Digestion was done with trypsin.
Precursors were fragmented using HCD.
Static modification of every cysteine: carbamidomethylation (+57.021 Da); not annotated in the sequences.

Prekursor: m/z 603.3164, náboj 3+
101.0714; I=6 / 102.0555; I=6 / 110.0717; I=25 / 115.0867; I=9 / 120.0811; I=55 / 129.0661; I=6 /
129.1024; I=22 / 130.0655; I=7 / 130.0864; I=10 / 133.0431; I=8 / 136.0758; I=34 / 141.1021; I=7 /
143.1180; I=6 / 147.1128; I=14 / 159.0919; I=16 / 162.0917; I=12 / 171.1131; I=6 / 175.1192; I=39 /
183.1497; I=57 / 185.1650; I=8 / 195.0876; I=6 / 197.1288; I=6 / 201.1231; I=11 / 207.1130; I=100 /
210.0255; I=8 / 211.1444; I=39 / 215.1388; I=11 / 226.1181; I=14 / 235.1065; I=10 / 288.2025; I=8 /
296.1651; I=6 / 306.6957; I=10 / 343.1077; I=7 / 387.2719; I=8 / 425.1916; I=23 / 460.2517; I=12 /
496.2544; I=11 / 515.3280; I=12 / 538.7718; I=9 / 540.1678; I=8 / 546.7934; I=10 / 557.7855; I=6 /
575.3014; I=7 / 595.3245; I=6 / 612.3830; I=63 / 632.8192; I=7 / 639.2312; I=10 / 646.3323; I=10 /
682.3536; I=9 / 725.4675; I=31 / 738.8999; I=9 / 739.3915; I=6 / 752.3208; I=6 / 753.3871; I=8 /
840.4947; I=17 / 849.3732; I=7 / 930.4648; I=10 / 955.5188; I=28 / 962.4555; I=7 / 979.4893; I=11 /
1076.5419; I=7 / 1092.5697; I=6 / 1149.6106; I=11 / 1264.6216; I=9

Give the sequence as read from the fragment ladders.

For precursor m/z 603.3164 and charge 3+: neutral mass 1806.927 Da.

Starting from water plus a proton (19.018), the y series reads from the C-terminus:
y1 175.1192: +156.1014 = R
y2 288.2025: +113.0833 = L/I
y3 387.2719: +99.0694 = V
y4 515.3280: +128.0561 = Q
y5 612.3830: +97.0550 = P
y6 725.4675: +113.0845 = L/I
y7 840.4947: +115.0272 = D
y8 955.5188: +115.0241 = possibly D
y9 1092.5697: +137.0509 = H
y10 1149.6106: +57.0409 = G
y11 1264.6216: +115.0110 = D
Step from the final y ion to the whole peptide (MH+): 543.31 = an unassigned stretch

Reading, N- to C-terminus: (543.31 Da)DGH(115.0241 Da)DLPQVLR (unresolved stretches are given as masses). L = Leu or Ile.

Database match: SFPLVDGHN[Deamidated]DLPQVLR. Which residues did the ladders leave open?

Gap 543.31 -> SFPLV (543.306)
Gap 115.0241 -> N[Deamidated] (115.027)
The peptide's calculated mass is 1806.926 Da.

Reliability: 0.99
Labelled peaks:
- imm. Q, 101.0714
- imm. H, 110.0717
- imm. F, 120.0811
- y1, 175.1192
- internal PL-28, 183.1497
- internal GH, 195.0876
- a2, 207.1130
- internal PL, 211.1444
- internal PQ, 226.1181
- b2, 235.1065
- y2, 288.2025
- y5^2, 306.6957
- y3, 387.2719
- y4, 515.3280
- y9^2, 546.7934
- y10^2, 575.3014
- y5, 612.3830
- y11^2, 632.8192
- y12^2, 682.3536
- y6, 725.4675
- y13^2, 738.8999
- y7, 840.4947
- y8, 955.5188
- y9, 1092.5697
- y10, 1149.6106
- y11, 1264.6216